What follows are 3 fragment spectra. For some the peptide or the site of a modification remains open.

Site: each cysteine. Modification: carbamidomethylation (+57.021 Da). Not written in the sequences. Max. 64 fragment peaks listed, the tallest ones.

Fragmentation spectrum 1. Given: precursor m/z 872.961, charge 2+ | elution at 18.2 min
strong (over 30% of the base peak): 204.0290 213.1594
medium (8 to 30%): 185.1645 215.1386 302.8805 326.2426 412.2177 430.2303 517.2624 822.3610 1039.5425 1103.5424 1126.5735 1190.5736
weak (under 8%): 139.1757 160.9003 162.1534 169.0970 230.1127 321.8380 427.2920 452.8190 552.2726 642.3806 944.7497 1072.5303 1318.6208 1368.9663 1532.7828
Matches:
1. IVLTQSPAIM(ox)SASPGEK - medium, 70%
2. IVLTQSPALM(ox)SASPGEK - very low, 25%
Mass alone cannot separate the I and L versions.
Neutral mass: 1743.907 Da
Fragment assignments, taking the likeliest candidate: 430.23 (y_4), 517.26 (y_5 +S), 822.36 (y_8 +M(ox)SA), 1103.54 (y_11 +PAI), 552.27 (y_11^2+), 1190.57 (y_12 +S), 1318.62 (y_13 +Q), 213.16 (b_2 +IV), 326.24 (b_3 +L), 427.29 (b_4 +T), 642.38 (b_6 +QS), 412.22 (y_4-H2O), 1039.54 (y_11-CH4SO), 1126.57 (y_12-CH4SO), 185.16 (a_2), 169.10 (int(PA)), 215.14 (int(LT)), 230.11 (int(TQ))

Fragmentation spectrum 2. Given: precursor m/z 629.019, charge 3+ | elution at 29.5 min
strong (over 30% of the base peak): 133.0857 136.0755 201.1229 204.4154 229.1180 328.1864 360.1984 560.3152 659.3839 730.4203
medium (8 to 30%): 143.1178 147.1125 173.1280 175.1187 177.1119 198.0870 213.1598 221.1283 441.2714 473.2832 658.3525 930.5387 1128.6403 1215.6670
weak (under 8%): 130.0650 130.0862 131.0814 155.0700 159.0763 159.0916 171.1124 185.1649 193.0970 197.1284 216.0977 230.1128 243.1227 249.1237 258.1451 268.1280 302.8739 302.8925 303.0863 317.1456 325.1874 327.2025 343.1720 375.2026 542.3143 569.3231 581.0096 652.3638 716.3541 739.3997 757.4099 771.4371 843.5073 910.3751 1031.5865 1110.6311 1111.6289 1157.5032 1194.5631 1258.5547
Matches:
1. DIVLTQSPTSLAVSLGQR - medium, 75%
Neutral mass: 1884.035 Da
Fragment assignments: 175.12 (y_1 +R), 360.20 (y_3 +GQ), 473.28 (y_4 +L), 560.32 (y_5 +S), 659.38 (y_6 +V), 730.42 (y_7 +A), 843.51 (y_8 +L), 930.54 (y_9 +S), 1031.59 (y_10 +T), 1128.64 (y_11 +P), 1215.67 (y_12 +S), 229.12 (b_2 +DI), 328.19 (b_3 +V), 441.27 (b_4 +L), 542.31 (b_5 +T), 757.41 (b_7 +QS), 343.17 (y_3-NH3), 1110.63 (y_11-H2O), 652.36 (b_6-H2O), 739.40 (b_7-H2O), 201.12 (a_2), 143.12 (int(AV-CO)), 171.11 (int(AV)), 185.16 (int(IV-CO)), 198.09 (int(QS-H2O)), 213.16 (int(IV)), 216.10 (int(QS)), 230.11 (int(TQ)), 258.15 (int(AVS)), 317.15 (int(TQS)), 1111.63 (y_11-H2O M+1)

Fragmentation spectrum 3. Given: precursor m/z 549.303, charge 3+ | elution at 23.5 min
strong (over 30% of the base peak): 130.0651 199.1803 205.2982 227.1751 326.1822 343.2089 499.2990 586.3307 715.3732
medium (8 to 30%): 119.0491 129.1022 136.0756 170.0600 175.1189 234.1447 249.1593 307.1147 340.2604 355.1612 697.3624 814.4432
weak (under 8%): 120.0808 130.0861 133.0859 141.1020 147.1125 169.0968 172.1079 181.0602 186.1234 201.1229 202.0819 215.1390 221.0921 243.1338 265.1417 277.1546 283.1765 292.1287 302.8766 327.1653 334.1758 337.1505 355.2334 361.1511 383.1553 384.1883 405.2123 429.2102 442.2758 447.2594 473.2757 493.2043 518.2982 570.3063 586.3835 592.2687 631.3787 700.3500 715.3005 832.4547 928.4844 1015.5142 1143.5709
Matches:
1. LLIYGASNVESGVPAR - medium, 75%
Neutral mass: 1644.887 Da
Fragment assignments: 175.12 (y_1 +R), 343.21 (y_3 +PA), 172.11 (y_3^2+), 442.28 (y_4 +V), 499.30 (y_5 +G), 586.33 (y_6 +S), 715.37 (y_7 +E), 814.44 (y_8 +V), 928.48 (y_9 +N), 1015.51 (y_10 +S), 1143.57 (y_12 +GA), 227.18 (b_2 +LL), 340.26 (b_3 +I), 631.38 (b_6 +YGA), 832.45 (b_8 +SN), 326.18 (y_3-NH3), 697.36 (y_7-H2O), 199.18 (a_2), 141.10 (int(PA-CO)), 169.10 (int(PA)), 202.08 (int(SN)), 221.09 (int(YG)), 249.16 (int(IY-CO)), 277.15 (int(IY)), 292.13 (int(YGA)), 334.18 (int(IYG)), 405.21 (int(IYGA)), 447.26 (int(LIYG)), 136.08 (Imm-Y)

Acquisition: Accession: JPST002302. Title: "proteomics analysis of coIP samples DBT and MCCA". The material is from Mus musculus. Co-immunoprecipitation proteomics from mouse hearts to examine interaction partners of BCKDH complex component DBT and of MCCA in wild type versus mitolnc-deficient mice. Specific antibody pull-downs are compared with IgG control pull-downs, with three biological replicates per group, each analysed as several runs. Sample details: treatment: IgG control pull-down. Proteins were digested with trypsin. Which instrument and fragmentation? Q Exactive and HCD.